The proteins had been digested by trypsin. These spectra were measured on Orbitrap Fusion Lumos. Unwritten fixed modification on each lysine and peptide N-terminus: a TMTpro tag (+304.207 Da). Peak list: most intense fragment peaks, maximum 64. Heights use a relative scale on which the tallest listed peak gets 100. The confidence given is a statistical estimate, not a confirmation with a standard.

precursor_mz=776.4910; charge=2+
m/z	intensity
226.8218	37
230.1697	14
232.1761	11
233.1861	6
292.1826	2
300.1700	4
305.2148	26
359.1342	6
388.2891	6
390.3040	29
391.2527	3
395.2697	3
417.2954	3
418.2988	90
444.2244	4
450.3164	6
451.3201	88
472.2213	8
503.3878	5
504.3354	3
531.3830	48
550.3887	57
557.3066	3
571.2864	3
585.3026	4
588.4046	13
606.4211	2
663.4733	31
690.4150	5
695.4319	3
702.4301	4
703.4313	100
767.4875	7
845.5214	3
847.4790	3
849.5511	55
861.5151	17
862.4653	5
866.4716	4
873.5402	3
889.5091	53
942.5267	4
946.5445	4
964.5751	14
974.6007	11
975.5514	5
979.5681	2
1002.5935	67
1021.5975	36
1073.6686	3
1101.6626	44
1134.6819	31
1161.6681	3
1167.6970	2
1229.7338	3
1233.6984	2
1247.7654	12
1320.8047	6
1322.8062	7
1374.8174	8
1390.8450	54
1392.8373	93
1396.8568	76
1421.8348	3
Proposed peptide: LIGDWLVK, 0.99
Modified residues: only the fixed ones
Error: -0.4 ppm
Matched intensity: 66%
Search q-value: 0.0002
Order not fixed by the main ion series: none
Labelled peaks: 300.1700 [int. WL] | 305.2148 [tag ion] | 359.1342 [int. GDW] | 390.3040 [a1] | 418.2988 [b1] | 451.3201 [y1] | 472.2213 [int. IGDW] | 503.3878 [a2] | 531.3830 [b2] | 550.3887 [y2] | 588.4046 [b3] | 663.4733 [y3] | 703.4313 [b4] | 767.4875 [parent-H2O 2+] | 849.5511 [y4] | 861.5151 [a5] | 889.5091 [b5] | 964.5751 [y5] | 974.6007 [a6] | 1002.5935 [b6] | 1021.5975 [y6] | 1073.6686 [a7] | 1101.6626 [b7] | 1134.6819 [y7]